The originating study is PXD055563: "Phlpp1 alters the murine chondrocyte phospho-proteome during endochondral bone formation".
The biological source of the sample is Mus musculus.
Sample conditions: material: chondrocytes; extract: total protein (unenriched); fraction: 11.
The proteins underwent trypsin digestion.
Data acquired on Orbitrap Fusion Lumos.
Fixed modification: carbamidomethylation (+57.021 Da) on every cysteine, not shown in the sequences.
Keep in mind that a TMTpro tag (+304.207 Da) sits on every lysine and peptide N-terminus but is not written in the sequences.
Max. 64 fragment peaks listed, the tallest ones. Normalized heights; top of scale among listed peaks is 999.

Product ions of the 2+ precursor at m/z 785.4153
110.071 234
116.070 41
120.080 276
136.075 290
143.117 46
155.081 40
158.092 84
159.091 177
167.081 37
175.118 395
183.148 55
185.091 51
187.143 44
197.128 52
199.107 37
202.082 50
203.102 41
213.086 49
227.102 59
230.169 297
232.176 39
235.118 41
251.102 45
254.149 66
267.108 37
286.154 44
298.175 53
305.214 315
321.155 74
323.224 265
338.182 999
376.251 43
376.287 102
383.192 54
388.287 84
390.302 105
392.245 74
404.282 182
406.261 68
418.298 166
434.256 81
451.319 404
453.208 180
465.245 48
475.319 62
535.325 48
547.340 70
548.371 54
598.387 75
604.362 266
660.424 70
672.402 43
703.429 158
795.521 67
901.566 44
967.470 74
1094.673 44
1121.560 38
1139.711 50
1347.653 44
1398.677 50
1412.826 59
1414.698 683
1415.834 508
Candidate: VAEVWLDDYR
Match probability: 0.99
Mods: only the fixed ones | Elemental formula: C66[13C]7H109N15[15N]2O21 | Theoretical neutral mass: 1568.8159 Da | Bond coverage: 7 of 9 | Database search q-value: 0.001 | Measured neutral mass: 1568.816 Da | Residues whose order the peaks leave open: W5-D7
Assignments: 136.075 imm. Y, 158.092 y(1)-NH3, 159.091 imm. W, 175.118 y(1), 305.214 tag ion, 321.155 y(2)-NH3, 338.182 y(2), 376.287 a(1), 404.282 b(1), 453.208 y(3), 475.319 b(2), 604.362 b(3), 703.429 b(4)